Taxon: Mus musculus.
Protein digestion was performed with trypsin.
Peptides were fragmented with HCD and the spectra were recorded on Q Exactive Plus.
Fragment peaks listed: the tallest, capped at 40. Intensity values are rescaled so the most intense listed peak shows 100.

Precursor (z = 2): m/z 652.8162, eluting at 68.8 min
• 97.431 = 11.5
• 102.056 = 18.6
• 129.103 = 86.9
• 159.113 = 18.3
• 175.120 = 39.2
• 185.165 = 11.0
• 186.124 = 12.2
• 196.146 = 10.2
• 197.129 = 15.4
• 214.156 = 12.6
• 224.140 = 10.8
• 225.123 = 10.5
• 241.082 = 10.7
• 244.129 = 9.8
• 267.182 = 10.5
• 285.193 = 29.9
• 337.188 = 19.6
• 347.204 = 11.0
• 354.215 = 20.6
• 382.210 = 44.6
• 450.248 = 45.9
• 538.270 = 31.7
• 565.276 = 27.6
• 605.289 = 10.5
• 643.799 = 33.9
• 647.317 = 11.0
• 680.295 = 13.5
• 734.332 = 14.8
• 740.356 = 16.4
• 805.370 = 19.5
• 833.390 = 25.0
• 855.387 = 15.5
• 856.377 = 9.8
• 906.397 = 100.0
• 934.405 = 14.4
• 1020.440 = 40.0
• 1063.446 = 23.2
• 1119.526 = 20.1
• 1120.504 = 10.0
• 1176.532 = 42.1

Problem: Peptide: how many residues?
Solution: The peptide has 11 residues.

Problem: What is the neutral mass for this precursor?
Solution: 1303.618 Da, i.e. (m/z − 1.00728) × 2.

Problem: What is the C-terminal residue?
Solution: R, arginine.

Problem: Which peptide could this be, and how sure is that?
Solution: KGVNPEDDFQR - 99%

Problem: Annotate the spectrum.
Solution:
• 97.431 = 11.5 ?
• 102.056 = 18.6 imm. E
• 129.103 = 86.9 ?
• 159.113 = 18.3 ?
• 175.120 = 39.2 y1
• 185.165 = 11.0 ?
• 186.124 = 12.2 b2
• 196.146 = 10.2 ?
• 197.129 = 15.4 ?
• 214.156 = 12.6 ?
• 224.140 = 10.8 ?
• 225.123 = 10.5 ?
• 241.082 = 10.7 ?
• 244.129 = 9.8 ?
• 267.182 = 10.5 b3-H2O
• 285.193 = 29.9 b3
• 337.188 = 19.6 ?
• 347.204 = 11.0 ?
• 354.215 = 20.6 ?
• 382.210 = 44.6 b4-NH3
• 450.248 = 45.9 y3
• 538.270 = 31.7 ?
• 565.276 = 27.6 y4
• 605.289 = 10.5 ?
• 643.799 = 33.9 ?
• 647.317 = 11.0 ?
• 680.295 = 13.5 y5
• 734.332 = 14.8 ?
• 740.356 = 16.4 b7
• 805.370 = 19.5 ?
• 833.390 = 25.0 ?
• 855.387 = 15.5 b8
• 856.377 = 9.8 ?
• 906.397 = 100.0 y7
• 934.405 = 14.4 ?
• 1020.440 = 40.0 y8
• 1063.446 = 23.2 ?
• 1119.526 = 20.1 ?
• 1120.504 = 10.0 ?
• 1176.532 = 42.1 y10

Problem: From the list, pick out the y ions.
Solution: y1, y3, y4, y5, y7, y8 and y10.